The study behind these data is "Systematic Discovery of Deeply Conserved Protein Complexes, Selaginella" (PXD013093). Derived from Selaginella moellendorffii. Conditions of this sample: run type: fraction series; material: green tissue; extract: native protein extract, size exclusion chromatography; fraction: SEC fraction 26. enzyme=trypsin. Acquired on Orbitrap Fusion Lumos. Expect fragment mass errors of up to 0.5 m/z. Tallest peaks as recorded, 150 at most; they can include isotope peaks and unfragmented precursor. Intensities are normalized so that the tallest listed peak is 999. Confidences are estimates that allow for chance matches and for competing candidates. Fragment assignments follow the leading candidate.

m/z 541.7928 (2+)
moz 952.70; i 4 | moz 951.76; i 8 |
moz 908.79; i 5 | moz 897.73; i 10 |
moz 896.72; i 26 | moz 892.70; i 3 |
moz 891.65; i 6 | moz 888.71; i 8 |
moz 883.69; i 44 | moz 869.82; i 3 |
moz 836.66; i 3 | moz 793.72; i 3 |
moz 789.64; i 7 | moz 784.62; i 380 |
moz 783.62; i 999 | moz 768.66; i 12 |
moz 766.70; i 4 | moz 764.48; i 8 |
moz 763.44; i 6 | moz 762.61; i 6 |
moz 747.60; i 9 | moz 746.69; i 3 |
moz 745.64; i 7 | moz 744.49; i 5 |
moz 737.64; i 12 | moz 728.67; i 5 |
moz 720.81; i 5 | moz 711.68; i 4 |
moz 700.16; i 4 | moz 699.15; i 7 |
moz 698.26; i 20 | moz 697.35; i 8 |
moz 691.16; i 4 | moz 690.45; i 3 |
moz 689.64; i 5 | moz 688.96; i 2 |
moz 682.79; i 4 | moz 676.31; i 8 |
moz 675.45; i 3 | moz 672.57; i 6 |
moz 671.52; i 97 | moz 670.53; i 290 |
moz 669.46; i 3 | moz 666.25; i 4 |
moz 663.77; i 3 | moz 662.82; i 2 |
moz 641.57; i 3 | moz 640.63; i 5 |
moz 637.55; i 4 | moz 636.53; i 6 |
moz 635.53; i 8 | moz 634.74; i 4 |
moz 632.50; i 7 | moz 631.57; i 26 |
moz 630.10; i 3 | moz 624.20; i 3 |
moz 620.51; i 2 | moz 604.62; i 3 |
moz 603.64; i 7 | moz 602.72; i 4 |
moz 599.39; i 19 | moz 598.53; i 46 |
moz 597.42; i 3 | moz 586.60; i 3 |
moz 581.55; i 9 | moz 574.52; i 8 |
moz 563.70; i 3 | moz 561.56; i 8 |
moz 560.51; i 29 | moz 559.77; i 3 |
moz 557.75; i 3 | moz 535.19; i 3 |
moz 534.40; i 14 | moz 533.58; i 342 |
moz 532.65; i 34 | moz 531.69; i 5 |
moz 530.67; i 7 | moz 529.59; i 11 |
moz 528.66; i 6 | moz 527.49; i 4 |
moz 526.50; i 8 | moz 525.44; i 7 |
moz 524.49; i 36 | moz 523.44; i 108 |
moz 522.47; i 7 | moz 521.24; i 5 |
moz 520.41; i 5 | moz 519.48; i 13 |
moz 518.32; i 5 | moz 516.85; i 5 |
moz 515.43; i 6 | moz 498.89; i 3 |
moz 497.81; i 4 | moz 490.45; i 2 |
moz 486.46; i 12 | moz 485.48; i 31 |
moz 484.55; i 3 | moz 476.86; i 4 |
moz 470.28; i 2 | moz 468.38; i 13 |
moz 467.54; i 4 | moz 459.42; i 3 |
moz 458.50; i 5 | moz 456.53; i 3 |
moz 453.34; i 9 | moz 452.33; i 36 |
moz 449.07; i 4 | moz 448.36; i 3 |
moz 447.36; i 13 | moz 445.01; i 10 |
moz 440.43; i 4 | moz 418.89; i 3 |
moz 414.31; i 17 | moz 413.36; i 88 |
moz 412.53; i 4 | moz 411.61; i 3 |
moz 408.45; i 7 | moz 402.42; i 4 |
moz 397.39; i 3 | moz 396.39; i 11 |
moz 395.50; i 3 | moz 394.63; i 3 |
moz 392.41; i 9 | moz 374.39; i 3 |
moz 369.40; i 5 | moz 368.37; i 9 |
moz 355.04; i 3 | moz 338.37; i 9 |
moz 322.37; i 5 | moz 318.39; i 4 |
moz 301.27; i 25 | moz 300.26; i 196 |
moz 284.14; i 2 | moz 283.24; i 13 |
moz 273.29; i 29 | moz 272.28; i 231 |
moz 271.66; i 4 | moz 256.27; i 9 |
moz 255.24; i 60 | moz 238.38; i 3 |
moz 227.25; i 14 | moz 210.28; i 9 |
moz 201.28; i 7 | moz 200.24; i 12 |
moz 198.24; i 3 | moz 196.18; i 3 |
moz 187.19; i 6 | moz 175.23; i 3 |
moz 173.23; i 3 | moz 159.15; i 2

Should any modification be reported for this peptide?
No, there is none to report.

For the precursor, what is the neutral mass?
1081.571 Da, which is the difference m/z − 1.00728 multiplied by 2.

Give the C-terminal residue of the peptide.
R, arginine.

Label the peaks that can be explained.
452.33 = y3 +NYR, 523.44 = y4 +A, 670.53 = y5 +F, 783.62 = y6 +L, 896.72 = y7 +I, 300.26 = b2 +WI, 413.36 = b3 +L, 560.51 = b4 +F, 631.57 = b5 +A, 272.28 = a2, 414.31 = b3 13C, 453.34 = y3 13C, 524.49 = y4 13C, 561.56 = b4 13C, 632.50 = b5 13C, 671.52 = y5 13C, 784.62 = y6 13C, 897.73 = y7 13C

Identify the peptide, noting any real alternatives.
WILFANYR
Chance of being right: 99%

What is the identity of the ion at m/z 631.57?
m/z 631.57 = b5; the first 5 residues (WILFA), charge 1+.

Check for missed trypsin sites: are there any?
None were missed.